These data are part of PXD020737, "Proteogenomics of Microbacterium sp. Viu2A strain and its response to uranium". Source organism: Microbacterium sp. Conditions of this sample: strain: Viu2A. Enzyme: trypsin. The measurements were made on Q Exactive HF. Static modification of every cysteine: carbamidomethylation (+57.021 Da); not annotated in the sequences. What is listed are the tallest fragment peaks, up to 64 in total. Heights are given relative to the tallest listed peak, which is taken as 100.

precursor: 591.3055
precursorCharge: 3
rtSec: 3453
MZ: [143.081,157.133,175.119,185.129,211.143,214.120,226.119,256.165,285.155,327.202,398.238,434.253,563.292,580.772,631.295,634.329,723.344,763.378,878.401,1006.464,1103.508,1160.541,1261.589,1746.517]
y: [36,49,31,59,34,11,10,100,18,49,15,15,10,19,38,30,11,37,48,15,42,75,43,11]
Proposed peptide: AAIAALTGPQDEAEKMR
Reliability: near certain, 99%
Modified residues: none
Elemental formula: C74H126N22O26S
Theoretical neutral mass: 1770.8934 Da
Cleavages seen: 14 of 16
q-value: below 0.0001
Observed mass: 1770.895 Da
Explained peaks: b3 at 256.165 | y10 at 1160.541 | AI internal at 185.129 | b4 at 327.202 | AI-CO internal at 157.133 | y7 at 878.401 | y11 at 1261.589 | y9 at 1103.508 | y11++ at 631.295 | y6 at 763.378 | b2 at 143.081 | y1 at 175.119 | y5 at 634.329 | y10++ at 580.772 | y3 at 434.253 | y8 at 1006.464 | b5 at 398.238 | y13++ at 723.344 | y4 at 563.292 | PQ internal at 226.119